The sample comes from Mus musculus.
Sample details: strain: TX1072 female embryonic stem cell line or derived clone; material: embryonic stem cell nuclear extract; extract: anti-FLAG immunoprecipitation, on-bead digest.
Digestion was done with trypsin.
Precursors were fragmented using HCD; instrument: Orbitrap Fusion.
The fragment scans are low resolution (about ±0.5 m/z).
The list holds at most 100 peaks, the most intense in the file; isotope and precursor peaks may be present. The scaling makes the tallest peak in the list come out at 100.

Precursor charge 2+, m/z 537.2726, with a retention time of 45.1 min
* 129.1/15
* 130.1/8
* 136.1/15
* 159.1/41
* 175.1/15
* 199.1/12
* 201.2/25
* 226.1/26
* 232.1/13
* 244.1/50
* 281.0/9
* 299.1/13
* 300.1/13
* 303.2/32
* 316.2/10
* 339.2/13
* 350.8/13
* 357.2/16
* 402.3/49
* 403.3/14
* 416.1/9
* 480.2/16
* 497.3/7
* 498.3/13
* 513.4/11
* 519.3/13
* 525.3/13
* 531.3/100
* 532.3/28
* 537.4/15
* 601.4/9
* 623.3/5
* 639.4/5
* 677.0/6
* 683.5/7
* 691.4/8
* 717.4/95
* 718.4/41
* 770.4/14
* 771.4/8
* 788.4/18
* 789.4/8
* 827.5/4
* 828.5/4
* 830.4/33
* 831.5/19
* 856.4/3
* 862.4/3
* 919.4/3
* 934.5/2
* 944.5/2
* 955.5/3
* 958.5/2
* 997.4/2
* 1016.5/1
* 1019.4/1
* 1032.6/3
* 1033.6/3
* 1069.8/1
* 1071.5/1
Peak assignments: 175.1 y1, 232.1 y2, 303.2 y3, 402.3 y4, 531.3 y5, 717.4 y6, 830.4 y7, 944.5 y8, 244.1 b2, 357.2 b3, 513.4 y5-H2O, 226.1 b2-H2O, 339.2 b3-H2O, 525.3 b4-H2O, 159.1 W immonium, 403.3 y4 13C, 532.3 y5 13C, 718.4 y6 13C, 831.5 y7 13C
Sequence: ENLWEVAGR, almost certain
Mods: none
Theoretical neutral mass: 1072.5302 Da
Mass error: +0.5 ppm
Matched intensity: 65%
Cleavages seen: 8 of 8
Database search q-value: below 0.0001
Observed mass: 1072.531 Da